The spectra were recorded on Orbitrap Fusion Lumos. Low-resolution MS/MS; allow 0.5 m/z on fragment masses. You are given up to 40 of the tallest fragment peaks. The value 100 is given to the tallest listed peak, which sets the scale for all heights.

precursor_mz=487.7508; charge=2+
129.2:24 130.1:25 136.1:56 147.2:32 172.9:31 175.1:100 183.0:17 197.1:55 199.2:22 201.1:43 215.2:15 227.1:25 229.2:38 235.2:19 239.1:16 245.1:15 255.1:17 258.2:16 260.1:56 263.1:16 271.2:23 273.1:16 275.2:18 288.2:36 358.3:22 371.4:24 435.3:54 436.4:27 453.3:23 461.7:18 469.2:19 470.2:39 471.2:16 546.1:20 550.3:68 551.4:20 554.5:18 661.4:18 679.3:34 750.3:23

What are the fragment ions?
* 175.1 = y1
* 197.1 = a2
* 271.2 = y2-NH3
* 288.2 = y2
* 435.3 = y3
* 550.3 = y4
* 551.4 = y4 M+1
* 679.3 = y5
* 750.3 = y6

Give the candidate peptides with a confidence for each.
[-17.0265]-QLAEDFLR (confidence 99%)